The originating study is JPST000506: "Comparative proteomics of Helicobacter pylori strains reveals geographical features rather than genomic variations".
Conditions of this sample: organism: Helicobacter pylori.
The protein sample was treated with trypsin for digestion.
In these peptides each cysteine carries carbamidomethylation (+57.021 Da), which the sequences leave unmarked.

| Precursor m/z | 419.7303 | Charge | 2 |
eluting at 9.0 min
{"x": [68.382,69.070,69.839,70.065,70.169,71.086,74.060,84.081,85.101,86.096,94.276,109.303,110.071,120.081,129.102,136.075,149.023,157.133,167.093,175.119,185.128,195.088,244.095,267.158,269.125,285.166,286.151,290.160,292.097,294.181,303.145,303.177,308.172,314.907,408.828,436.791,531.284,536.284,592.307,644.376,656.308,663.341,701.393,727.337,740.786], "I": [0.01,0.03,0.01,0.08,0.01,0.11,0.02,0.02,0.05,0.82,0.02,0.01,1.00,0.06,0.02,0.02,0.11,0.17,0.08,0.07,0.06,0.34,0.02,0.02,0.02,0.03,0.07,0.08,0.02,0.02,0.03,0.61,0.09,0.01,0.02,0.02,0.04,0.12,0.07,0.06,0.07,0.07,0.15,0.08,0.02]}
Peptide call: HGILDQR
Estimated confidence: confident, 99%
Calculated mass: 837.4457 Da | Precursor mass error: +0.4 ppm | Bonds covered: 5 of 6 | From protein: DNA polymerase III subunit alpha (dnaE, P56157) | Order taken from the database: L4-D5
Peak labels:
* 86.096 = immonium L/I
* 110.071 = immonium H
* 167.093 = a2
* 175.119 = y1
* 195.088 = b2
* 244.095 = int DQ
* 285.166 = y2-H2O
* 286.151 = y2-NH3
* 290.160 = b3-H2O
* 303.177 = y2
* 308.172 = b3
* 531.284 = y4
* 536.284 = b5
* 644.376 = y5
* 701.393 = y6